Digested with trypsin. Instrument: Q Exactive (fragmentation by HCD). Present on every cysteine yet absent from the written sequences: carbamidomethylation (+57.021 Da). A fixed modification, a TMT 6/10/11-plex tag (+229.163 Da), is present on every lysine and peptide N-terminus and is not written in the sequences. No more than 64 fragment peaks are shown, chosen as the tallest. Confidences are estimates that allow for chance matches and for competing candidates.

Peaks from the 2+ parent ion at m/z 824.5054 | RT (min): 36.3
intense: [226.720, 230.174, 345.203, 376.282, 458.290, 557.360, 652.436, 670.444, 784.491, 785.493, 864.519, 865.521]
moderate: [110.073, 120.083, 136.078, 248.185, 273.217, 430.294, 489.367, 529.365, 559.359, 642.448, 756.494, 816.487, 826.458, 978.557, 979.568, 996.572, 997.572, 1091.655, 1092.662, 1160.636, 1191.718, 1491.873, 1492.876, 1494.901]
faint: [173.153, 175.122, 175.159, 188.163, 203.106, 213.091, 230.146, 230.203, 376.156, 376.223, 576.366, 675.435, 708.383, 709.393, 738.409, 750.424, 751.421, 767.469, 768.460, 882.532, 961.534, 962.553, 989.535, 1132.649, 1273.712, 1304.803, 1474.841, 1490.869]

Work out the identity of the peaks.
* 376.28 = y1+
* 489.37 = y2+
* 652.44 = y3+
* 767.47 = y4+
* 864.52 = y5+
* 978.56 = y6+
* 1091.66 = y7+
* 345.20 = b1+
* 458.29 = b2+
* 557.36 = b3+
* 670.44 = b4+
* 784.49 = b5+
* 996.57 = b7+
* 961.53 = y6-NH3+
* 430.29 = a2+
* 529.37 = a3+
* 642.45 = a4+
* 756.49 = a5+
* 213.09 = internal PD
* 376.16 = internal PDY
* 136.08 = imm(Y)
* 230.17 = tag ion
* 768.46 = y4+ iso1
* 962.55 = y6-NH3+ iso1

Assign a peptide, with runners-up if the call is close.
DLVLNPDYLK [99%]

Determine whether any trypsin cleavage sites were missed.
Count: 0.

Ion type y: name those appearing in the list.
y1, y2, y3, y4, y5, y6 and y7.

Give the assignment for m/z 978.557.
The peak at m/z 978.557 is assigned to y6+, which represents the last 6 residues (NPDYLK), charge 1+.

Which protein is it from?
Red chlorophyll catabolite reductase, chloroplastic (RCCR, Q8LDU4), residues 174 to 183; the same sequence is also encoded elsewhere (other genes: 3).